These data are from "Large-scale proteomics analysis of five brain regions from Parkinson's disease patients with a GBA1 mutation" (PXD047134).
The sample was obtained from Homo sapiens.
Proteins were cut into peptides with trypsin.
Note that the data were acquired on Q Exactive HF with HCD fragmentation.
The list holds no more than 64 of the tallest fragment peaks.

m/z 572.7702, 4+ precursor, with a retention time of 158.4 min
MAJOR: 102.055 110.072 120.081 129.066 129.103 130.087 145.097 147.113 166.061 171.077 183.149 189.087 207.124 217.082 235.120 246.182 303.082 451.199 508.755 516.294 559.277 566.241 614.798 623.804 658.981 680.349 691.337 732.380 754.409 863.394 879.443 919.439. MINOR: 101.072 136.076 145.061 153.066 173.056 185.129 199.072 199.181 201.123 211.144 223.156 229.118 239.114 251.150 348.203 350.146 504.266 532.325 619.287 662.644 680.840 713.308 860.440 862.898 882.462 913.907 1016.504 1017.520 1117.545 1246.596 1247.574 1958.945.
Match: TDPHLCDFLETHFLDEEVK (confident, 99%)
Error: +2.2 ppm
Matched intensity: 69%
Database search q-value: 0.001
Protein: Ferritin light chain (FTL, P02792)
Position in protein: 122-140
Species: Homo sapiens
Observed mass: 2287.052 Da
Order taken from the database: T1-D2, C6-F8
Ions assigned: 147.113 (y1+) | 246.182 (y2+) | 504.266 (y4+) | 619.287 (y5+) | 732.380 (y6+) | 879.443 (y7+) | 1016.504 (y8+) | 508.755 (y8++) | 1117.545 (y9+) | 559.277 (y9++) | 1246.596 (y10+) | 623.804 (y10++) | 680.349 (y11++) | 862.898 (y14++) | 919.439 (y15++) | 658.981 (y16+++) | 691.337 (y17+++) | 217.082 (b2+) | 451.199 (b4+) | 129.103 (y1-H2O+) | 130.087 (y1-NH3+) | 614.798 (y10-H2O++) | 199.072 (b2-H2O+) | 189.087 (a2+) | 201.123 (int LD-CO) | 207.124 (int PH-CO) | 223.156 (int HL-CO) | 229.118 (int LD) | 235.120 (int PH) | 239.114 (int TH) | 251.150 (int HL) | 348.203 (int PHL) | 350.146 (int DPH) | 566.241 (int PHLCD) | 713.308 (int PHLCDF) | 102.055 (imm E) | 110.072 (imm H) | 120.081 (imm F)